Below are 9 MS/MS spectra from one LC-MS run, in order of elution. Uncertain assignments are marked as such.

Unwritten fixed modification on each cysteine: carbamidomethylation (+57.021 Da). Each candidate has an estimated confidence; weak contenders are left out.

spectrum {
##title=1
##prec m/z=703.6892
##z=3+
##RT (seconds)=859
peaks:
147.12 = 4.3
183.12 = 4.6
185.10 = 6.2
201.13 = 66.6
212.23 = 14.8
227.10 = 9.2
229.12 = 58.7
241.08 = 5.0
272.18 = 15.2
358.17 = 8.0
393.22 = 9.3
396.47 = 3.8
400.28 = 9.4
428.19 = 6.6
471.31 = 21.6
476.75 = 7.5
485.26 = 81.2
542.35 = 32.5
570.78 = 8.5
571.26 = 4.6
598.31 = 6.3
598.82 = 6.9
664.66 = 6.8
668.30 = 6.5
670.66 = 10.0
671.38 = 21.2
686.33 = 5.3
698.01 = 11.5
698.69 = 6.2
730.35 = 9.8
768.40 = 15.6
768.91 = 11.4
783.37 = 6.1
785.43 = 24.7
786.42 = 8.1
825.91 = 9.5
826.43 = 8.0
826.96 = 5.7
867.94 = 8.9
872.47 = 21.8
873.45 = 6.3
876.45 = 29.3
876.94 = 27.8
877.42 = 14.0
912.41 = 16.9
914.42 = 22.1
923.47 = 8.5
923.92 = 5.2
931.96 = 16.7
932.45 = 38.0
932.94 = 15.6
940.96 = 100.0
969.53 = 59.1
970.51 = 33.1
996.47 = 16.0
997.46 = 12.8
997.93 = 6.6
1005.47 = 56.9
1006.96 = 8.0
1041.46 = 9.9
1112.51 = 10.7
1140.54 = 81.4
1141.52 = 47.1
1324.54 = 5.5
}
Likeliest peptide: VEETDRPSPEPSNEAAKPR
Reliability: almost certain
Lower-ranked matches: none in contention
PTMs: none
Protein match: Opioid growth factor receptor-like protein 1 (OGFRL1, Q5TC84)
Order not fixed by the main ion series: P7-S8, P9-E10, P18-R19
Assignments: 272.18: y2 | 400.28: y3 | 471.31: y4 | 542.35: y5 | 671.38: y6 | 785.43: y7 | 393.22: y7^2 | 872.47: y8 | 969.53: y9 | 485.26: y9^2 | 598.31: y11^2 | 768.40: y14^2 | 825.91: y15^2 | 876.45: y16^2 | 940.96: y17^2 | 1005.47: y18^2 | 670.66: y18^3 | 229.12: b2 | 358.17: b3 | 730.35: b6 | 914.42: b8 | 1140.54: b10 | 570.78: b10^2 | 476.75: y9-NH3^2 | 867.94: y16-NH3^2 | 931.96: y17-H2O^2 | 932.45: y17-NH3^2 | 996.47: y18-H2O^2 | 201.13: a2 | 698.01: precursor-NH3^3 | 185.10: PS internal | 227.10: PE internal | 598.82: y11^2 M+1

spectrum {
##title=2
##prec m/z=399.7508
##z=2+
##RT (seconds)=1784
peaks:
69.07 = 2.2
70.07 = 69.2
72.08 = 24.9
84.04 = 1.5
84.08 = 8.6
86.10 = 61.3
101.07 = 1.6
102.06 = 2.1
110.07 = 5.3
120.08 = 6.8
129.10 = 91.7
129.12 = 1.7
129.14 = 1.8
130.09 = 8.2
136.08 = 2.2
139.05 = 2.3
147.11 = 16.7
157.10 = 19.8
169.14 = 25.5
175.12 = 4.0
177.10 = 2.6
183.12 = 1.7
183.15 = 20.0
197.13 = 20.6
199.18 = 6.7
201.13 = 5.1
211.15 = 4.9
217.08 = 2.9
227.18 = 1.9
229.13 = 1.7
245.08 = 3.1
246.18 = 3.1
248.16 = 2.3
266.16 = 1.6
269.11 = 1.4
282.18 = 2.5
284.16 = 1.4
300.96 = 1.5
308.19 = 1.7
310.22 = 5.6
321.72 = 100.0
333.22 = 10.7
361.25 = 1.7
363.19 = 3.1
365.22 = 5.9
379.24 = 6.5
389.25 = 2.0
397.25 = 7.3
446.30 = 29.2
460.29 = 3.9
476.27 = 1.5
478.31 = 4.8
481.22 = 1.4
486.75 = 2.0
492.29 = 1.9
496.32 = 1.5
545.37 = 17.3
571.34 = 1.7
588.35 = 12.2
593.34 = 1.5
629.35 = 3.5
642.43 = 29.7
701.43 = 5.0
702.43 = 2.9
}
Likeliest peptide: PLQALTR
Reliability: more likely than not
Lower-ranked matches: none in contention
Assignments: 175.12: y1 | 389.25: y3 | 460.29: y4 | 588.35: y5 | 701.43: y6 | 211.15: b2 | 183.15: a2 | 70.07: Imm-P | 84.04: Imm-Q-NH3 | 86.10: Imm-L/I | 101.07: Imm-Q

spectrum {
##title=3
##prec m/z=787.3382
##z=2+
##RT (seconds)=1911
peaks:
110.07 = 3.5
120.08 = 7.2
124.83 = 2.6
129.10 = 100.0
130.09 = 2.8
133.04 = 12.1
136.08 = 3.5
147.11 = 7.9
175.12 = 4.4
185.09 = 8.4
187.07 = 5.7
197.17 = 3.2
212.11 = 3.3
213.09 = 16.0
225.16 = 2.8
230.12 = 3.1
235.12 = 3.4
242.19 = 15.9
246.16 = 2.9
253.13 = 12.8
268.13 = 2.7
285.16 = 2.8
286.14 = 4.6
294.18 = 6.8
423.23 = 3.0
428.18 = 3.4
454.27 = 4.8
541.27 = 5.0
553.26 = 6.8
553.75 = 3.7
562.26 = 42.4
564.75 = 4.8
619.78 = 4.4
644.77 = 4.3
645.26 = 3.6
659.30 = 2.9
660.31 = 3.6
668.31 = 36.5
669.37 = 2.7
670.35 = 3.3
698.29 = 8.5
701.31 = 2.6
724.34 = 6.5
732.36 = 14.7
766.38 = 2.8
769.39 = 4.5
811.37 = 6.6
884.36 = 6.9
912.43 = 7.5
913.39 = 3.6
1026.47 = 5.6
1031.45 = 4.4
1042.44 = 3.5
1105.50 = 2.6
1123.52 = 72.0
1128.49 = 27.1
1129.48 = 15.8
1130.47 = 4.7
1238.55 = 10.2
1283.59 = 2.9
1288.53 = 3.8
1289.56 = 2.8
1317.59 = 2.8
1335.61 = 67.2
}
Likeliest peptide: EGVCPFCGYEEAR
Reliability: highly likely
Lower-ranked matches: none in contention
PTMs: only the fixed ones
Protein match: Methionine--tRNA ligase, cytoplasmic (MARS1, P56192)
Order not fixed by the main ion series: E1-G2, P5-F6, G8-E11
Assignments: 175.12: y1 | 246.16: y2 | 724.34: y6 | 884.36: y7 | 1128.49: y9 | 564.75: y9^2 | 1288.53: y10 | 644.77: y10^2 | 187.07: b2 | 286.14: b3 | 268.13: b3-H2O | 120.08: Imm-F | 133.04: Imm-C(cam) | 136.08: Imm-Y

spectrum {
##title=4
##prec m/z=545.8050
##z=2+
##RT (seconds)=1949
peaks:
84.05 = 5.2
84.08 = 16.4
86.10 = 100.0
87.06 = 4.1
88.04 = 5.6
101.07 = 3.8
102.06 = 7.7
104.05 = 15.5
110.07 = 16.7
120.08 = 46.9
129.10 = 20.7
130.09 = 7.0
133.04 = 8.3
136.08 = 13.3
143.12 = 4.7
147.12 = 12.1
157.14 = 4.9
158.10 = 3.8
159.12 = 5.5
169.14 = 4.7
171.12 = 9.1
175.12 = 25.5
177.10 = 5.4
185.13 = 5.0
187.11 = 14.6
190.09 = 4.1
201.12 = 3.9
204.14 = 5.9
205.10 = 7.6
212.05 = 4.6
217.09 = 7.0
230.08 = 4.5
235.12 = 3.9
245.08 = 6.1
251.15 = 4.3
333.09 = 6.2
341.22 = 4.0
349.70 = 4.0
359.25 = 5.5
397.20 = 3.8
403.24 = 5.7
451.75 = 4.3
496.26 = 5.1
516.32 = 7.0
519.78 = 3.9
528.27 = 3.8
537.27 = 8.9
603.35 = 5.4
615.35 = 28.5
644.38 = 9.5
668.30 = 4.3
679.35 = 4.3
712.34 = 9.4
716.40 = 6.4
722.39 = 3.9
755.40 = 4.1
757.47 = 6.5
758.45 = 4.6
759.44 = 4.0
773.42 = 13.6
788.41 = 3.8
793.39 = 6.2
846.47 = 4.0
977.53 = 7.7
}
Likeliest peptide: LGFGTPSNLGK
Reliability: almost certain
Lower-ranked matches: none in contention
PTMs: none
Protein match: ATP-dependent clpX-like chaperone, mitochondrial (CLPX, O76031)
Order not fixed by the main ion series: P6-L9
Assignments: 147.12: y1 | 204.14: y2 | 615.35: y6 | 716.40: y7 | 773.42: y8 | 977.53: y10 | 171.12: b2 | 129.10: y1-H2O | 130.09: y1-NH3 | 187.11: y2-NH3 | 349.70: y7-H2O^2 | 755.40: y8-H2O | 451.75: y9-H2O^2 | 143.12: a2 | 177.10: GF-CO internal | 205.10: GF internal | 84.08: Imm-K-NH3 | 86.10: Imm-L/I | 87.06: Imm-N | 120.08: Imm-F

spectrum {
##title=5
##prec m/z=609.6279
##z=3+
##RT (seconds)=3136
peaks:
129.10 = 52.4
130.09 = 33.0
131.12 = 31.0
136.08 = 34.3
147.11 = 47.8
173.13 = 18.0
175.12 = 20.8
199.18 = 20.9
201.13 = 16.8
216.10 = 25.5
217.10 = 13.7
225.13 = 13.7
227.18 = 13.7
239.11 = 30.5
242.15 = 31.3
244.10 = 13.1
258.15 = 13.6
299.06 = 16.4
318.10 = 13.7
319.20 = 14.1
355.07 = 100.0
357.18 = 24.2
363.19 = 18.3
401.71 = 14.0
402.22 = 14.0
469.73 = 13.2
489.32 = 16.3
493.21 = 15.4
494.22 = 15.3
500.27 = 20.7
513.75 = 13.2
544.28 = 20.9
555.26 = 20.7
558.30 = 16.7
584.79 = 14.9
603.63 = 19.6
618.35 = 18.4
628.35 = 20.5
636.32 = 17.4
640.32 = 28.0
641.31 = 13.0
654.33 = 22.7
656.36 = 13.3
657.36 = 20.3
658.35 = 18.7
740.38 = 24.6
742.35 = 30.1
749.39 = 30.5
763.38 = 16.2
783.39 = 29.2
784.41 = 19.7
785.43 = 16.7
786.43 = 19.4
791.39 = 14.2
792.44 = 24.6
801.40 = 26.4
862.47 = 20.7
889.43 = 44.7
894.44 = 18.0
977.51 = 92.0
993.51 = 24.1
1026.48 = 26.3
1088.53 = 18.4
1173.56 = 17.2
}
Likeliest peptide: HTTTNVFHFTFMSEK
Reliability: highly likely
Lower-ranked matches: none in contention
PTMs: none
Protein match: Acyl-coenzyme A thioesterase 9, mitochondrial (ACOT9, Q9Y305)
Order not fixed by the main ion series: H1-T2, T3-N5, F11-M12, S13-E14
Assignments: 147.11: y1 | 363.19: y3 | 641.31: y5 | 742.35: y6 | 889.43: y7 | 1026.48: y8 | 513.75: y8^2 | 1173.56: y9 | 239.11: b2 | 555.26: b5 | 654.33: b6 | 801.40: b7 | 469.73: b8^2 | 129.10: y1-H2O | 130.09: y1-NH3 | 258.15: y2-H2O | 636.32: b6-H2O | 783.39: b7-H2O | 584.79: b10-H2O^2 | 603.63: precursor-H2O^3

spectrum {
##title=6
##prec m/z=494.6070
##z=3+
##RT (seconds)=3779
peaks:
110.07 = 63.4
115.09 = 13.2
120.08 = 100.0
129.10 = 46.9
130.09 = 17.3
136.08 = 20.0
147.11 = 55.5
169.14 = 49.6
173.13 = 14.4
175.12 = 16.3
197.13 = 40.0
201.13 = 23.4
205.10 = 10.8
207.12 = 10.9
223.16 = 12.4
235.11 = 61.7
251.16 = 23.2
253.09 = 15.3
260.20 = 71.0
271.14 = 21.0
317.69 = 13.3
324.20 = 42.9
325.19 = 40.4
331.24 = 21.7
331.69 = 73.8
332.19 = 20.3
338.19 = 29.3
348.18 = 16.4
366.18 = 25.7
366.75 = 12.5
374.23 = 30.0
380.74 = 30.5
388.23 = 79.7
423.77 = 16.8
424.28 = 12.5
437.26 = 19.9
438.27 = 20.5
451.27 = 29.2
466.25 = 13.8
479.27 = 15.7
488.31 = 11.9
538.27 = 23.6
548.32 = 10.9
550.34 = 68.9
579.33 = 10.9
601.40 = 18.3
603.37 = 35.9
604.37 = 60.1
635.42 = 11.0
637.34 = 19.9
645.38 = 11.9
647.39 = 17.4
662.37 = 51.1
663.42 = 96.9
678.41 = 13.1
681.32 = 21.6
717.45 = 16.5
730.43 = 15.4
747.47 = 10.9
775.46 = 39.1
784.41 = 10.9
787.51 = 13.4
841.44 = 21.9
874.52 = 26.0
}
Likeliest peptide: HDIISDAEIEIVK
Reliability: highly likely
Lower-ranked matches: none in contention
PTMs: none
Protein match: Prolyl 4-hydroxylase subunit alpha-1 (P4HA1, P13674)
Order not fixed by the main ion series: H1-D2, S5-D6, E10-V12
Assignments: 147.11: y1 | 488.31: y4 | 601.40: y5 | 730.43: y6 | 253.09: b2 | 366.18: b3 | 479.27: b4 | 681.32: b6 | 129.10: y1-H2O | 130.09: y1-NH3 | 338.19: a3 | 451.27: a4 | 110.07: Imm-H

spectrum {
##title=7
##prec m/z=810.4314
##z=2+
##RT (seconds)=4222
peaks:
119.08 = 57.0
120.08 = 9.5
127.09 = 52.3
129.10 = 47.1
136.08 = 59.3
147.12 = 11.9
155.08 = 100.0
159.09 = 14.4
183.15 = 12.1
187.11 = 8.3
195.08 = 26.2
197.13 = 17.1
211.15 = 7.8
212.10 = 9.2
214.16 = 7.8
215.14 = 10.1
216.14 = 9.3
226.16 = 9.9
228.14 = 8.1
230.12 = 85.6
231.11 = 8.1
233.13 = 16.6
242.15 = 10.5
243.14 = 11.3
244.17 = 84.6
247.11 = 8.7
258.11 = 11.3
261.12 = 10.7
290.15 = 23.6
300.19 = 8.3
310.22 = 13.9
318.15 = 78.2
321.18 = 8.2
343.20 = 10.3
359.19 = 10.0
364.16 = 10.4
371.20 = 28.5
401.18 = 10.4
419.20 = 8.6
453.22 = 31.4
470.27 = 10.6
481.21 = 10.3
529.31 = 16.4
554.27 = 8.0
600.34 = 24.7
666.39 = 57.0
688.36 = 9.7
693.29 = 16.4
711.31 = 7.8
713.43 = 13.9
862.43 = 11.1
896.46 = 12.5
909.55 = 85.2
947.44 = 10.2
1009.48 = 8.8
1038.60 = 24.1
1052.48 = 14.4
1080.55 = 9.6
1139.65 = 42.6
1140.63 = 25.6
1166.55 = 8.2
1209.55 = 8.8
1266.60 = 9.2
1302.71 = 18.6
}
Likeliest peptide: GPYYTEPVIAGLDPK
Reliability: almost certain
Lower-ranked matches: none in contention
PTMs: none
Protein match: Proteasome subunit beta type-3 (PSMB3, P49720)
Order not fixed by the main ion series: G1-P2, P7-V8, G11-L12
Assignments: 147.12: y1 | 244.17: y2 | 359.19: y3 | 529.31: y5 | 600.34: y6 | 713.43: y7 | 909.55: y9 | 1038.60: y10 | 1139.65: y11 | 1302.71: y12 | 155.08: b2 | 318.15: b3 | 481.21: b4 | 711.31: b6 | 129.10: y1-H2O | 693.29: b6-H2O | 127.09: a2 | 290.15: a3 | 453.22: a4 | 197.13: PV internal | 233.13: PY-CO internal | 242.15: IAG internal | 261.12: PY internal | 310.22: PVI internal | 136.08: Imm-Y

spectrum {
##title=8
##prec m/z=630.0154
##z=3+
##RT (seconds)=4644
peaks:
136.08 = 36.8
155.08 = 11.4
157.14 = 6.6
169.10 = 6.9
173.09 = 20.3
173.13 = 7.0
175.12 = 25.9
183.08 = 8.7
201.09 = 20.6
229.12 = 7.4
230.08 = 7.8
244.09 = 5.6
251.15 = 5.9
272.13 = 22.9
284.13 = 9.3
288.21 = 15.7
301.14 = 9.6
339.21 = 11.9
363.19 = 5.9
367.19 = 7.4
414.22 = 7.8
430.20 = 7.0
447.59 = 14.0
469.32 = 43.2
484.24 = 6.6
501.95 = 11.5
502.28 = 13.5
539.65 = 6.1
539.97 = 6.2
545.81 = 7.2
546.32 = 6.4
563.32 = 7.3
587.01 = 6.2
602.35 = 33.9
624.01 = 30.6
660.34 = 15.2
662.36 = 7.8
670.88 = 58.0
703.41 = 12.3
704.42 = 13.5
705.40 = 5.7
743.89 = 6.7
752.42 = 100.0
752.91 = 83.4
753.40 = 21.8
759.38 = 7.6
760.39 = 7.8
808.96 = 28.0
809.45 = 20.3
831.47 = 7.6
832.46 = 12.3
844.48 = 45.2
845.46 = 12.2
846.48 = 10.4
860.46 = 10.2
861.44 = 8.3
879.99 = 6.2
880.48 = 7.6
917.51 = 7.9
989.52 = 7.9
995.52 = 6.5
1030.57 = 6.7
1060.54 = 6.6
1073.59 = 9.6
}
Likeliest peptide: EAAIYHLQLFEELRR
Reliability: almost certain
Lower-ranked matches: none in contention
PTMs: none
Protein match: Pyruvate kinase PKM (PKM, P14618)
Order not fixed by the main ion series: Q8-R14
Assignments: 175.12: y1 | 545.81: y8^2 | 602.35: y9^2 | 670.88: y10^2 | 752.42: y11^2 | 808.96: y12^2 | 844.48: y13^2 | 563.32: y13^3 | 879.99: y14^2 | 201.09: b2 | 272.13: b3 | 1073.59: y8-NH3 | 662.36: y10-NH3^2 | 743.89: y11-NH3^2 | 183.08: b2-H2O | 367.19: b4-H2O | 173.09: a2 | 624.01: precursor-H2O^3 | 251.15: HL internal | 414.22: IYH internal | 136.08: Imm-Y

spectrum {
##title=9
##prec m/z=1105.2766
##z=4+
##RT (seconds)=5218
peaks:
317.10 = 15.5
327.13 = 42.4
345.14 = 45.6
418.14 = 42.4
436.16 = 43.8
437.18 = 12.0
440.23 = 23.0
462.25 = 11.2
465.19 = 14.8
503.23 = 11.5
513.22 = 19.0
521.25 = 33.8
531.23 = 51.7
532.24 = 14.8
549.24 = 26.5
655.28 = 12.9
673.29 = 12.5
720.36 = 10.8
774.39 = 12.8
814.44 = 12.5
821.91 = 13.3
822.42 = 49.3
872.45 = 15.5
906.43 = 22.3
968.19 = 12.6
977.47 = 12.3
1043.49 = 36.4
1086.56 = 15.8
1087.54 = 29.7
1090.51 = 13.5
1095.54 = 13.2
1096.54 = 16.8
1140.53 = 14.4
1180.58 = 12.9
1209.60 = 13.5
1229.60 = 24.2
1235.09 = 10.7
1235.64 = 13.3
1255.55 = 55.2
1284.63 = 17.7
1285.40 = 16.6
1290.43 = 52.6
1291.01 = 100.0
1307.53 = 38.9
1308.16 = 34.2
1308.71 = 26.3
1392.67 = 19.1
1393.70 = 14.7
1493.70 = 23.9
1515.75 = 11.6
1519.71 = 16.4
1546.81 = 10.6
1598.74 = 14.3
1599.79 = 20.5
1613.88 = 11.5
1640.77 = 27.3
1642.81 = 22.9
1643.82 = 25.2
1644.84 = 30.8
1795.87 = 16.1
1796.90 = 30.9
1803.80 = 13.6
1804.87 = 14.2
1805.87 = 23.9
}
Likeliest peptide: SSCTLPEGTNSSPQEIDPTKENQLYFTYSVHWEESDIK selected as M+1
Reliability: highly likely
Lower-ranked matches: none in contention
PTMs: only the fixed ones
Protein match: Transmembrane 9 superfamily member 4 (TM9SF4, Q92544)
Order not fixed by the main ion series: S1-T4, P6-D17, P18-Y25, S29-V30, S35-K38
Assignments: 462.25: y4 | 720.36: y6 | 906.43: y7 | 1043.49: y8 | 1229.60: y10 | 1392.67: y11 | 1493.70: y12 | 1640.77: y13 | 436.16: b4 | 549.24: b5 | 1803.80: b17 | 317.10: b3-H2O | 418.14: b4-H2O | 531.23: b5-H2O | 521.25: a5

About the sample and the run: The sample is from Homo sapiens. Proteolysis was carried out with trypsin. Measured on Q Exactive (HCD).